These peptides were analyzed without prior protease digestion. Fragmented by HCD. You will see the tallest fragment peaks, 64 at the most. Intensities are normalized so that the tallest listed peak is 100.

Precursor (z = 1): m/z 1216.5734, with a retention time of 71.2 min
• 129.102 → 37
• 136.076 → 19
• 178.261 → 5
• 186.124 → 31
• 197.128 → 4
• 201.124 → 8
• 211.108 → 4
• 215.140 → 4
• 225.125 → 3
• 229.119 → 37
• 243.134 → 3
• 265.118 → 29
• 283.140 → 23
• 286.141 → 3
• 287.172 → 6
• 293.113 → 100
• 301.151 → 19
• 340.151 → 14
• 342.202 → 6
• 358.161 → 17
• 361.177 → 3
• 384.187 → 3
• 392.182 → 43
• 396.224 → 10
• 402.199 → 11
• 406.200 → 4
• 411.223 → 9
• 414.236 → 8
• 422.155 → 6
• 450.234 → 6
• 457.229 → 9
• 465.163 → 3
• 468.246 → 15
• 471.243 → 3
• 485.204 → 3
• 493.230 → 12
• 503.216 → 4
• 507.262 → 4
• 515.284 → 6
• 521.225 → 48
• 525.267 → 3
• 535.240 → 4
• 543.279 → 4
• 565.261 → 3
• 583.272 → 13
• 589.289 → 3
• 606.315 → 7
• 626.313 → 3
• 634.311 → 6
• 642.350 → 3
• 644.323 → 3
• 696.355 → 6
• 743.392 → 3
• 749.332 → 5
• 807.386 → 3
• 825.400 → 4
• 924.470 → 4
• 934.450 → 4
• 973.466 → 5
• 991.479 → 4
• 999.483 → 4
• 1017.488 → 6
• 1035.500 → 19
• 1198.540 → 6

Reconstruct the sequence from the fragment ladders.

A neutral mass of 1215.566 Da follows from the precursor at m/z 1216.5734 with charge 1+.

y series, C-terminal end first, starting from the mass of water plus a proton (19.018):
y 411.223: +392.205 = an open gap
y 468.246: +57.023 = G
y 583.272: +115.026 = D
y 696.355: +113.083 = L/I
y 825.400: +129.045 = E
y 924.470: +99.070 = V
Subtract the last y ion from the whole peptide (MH+): 292.10 = tentatively E + Y, order unknown

b ladder from the N-terminus, baseline proton = 1.007:
b2 293.113: +292.106 = tentatively E + Y, order unknown
b3 392.182: +99.069 = V
b4 521.225: +129.043 = E
b5 634.311: +113.086 = L/I
b6 749.332: +115.021 = D
b8 934.450: +185.118 = tentatively G + K, order unknown
b9 1035.500: +101.050 = T
Interval from the last b ion to the full peptide (MH+ less H2O): 163.06 = Y

From b 934.450, y 411.223 and the neutral mass: 128.09 = K

The steps fix <292.106>VELDGKTY, where a mass stands for residues that they leave open. L is written for L/I.

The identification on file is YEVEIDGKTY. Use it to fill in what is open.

292.106 Da is YE, whose residues add up to 292.106.
Total: 1215.566 Da calculated, 1215.566 Da from the precursor.

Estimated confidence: 0.99
Fragment matches:
- 411.22: y3
- 468.25: y4
- 583.27: y5
- 696.36: y6
- 825.40: y7
- 924.47: y8
- 293.11: b2
- 392.18: b3
- 521.23: b4
- 634.31: b5
- 749.33: b6
- 934.45: b8
- 1035.50: b9
- 450.23: y4-H2O
- 565.26: y5-H2O
- 807.39: y7-H2O
- 1017.49: b9-H2O
- 265.12: a2
- 493.23: a4
- 606.32: a5
- 186.12: GK internal
- 201.12: EV-CO internal
- 211.11: EV-H2O internal
- 215.14: EI-CO internal
- 225.13: EI-H2O internal
- 229.12: EV internal
- 243.13: EI internal
- 286.14: IDG internal
- 287.17: GKT internal
- 301.15: DGK internal
- 340.15: EVE-H2O internal
- 342.20: VEI internal
- 358.16: EVE internal
- 402.20: DGKT internal
- 414.24: IDGK internal
- 457.23: VEID internal
- 471.24: EVEI internal
- 136.08: imm. Y